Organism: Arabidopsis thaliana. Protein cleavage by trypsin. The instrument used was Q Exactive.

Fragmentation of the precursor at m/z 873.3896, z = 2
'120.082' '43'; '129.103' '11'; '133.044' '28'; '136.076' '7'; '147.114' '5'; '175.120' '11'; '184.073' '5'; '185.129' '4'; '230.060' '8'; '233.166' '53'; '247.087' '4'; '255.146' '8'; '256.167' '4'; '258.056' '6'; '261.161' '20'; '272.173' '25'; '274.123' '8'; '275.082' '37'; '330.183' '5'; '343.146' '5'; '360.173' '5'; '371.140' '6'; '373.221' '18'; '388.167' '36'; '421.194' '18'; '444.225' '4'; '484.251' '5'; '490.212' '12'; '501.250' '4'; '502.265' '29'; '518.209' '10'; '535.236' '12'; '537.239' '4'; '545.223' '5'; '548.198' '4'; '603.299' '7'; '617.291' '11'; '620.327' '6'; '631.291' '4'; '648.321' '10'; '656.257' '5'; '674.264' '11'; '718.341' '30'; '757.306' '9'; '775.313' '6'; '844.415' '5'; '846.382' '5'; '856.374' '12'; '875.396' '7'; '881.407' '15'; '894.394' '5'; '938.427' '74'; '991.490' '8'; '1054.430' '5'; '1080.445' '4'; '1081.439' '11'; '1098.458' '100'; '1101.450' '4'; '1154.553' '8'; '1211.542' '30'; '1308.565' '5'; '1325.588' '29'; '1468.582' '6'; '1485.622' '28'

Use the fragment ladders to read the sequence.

Given a precursor m/z of 873.3896 and a charge of 2+, the neutral mass equals 1744.765 Da.

The y ions, taken from the C-terminus, build up from water plus a proton (19.018):
y1 175.120: +156.102 = R
y2 272.173: +97.053 = P
y3 373.221: +101.048 = T
y4 502.265: +129.044 = E
y5 617.291: +115.026 = D
y6 718.341: +101.050 = T
y7 881.407: +163.066 = Y
y8 938.427: +57.020 = G
y9 1098.458: +160.031 = C(+57.02)
y10 1211.542: +113.084 = L/I
y11 1325.588: +114.046 = N
y12 1485.622: +160.034 = C(+57.02)
The gap from the last y ion to the whole peptide (MH+) is 260.15, which corresponds to tentatively F + L/I, order unknown

b fragments, read from the N-terminus, starting with one proton (1.007):
b2 261.161: +260.154 = tentatively F + L/I, order unknown
b3 421.194: +160.033 = C(+57.02)
b4 535.236: +114.042 = N
b5 648.321: +113.085 = L/I

Putting the steps together: <260.154>C(cam)NLC(cam)GYTDETPR. This is not a full sequence. Any L could be I.

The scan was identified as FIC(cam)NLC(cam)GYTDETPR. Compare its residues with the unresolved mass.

The gap of 260.154 is FI, calculated 260.152.
The whole peptide comes to 1744.755 Da, against 1744.765 measured.

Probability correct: 99%
Assigned peaks: 120.082 (immonium F) | 133.044 (immonium C(cam)) | 136.076 (immonium Y) | 175.120 (y(1)) | 233.166 (a(2)) | 247.087 (internal C(cam)N-CO) | 255.146 (y(2)-NH3) | 261.161 (b(2)) | 272.173 (y(2)) | 274.123 (internal IC(cam)) | 275.082 (internal C(cam)N) | 373.221 (y(3)) | 388.167 (internal IC(cam)N) | 421.194 (b(3)) | 484.251 (y(4)-H2O) | 501.250 (internal IC(cam)NL) | 502.265 (y(4)) | 518.209 (b(4)-NH3) | 535.236 (b(4)) | 548.198 (internal C(cam)NLC(cam)) | 617.291 (y(5)) | 620.327 (a(5)) | 631.291 (b(5)-NH3) | 648.321 (b(5)) | 718.341 (y(6)) | 881.407 (y(7)) | 938.427 (y(8)) | 1080.445 (y(9)-H2O) | 1081.439 (y(9)-NH3) | 1098.458 (y(9)) | 1211.542 (y(10)) | 1308.565 (y(11)-NH3) | 1325.588 (y(11)) | 1468.582 (y(12)-NH3) | 1485.622 (y(12))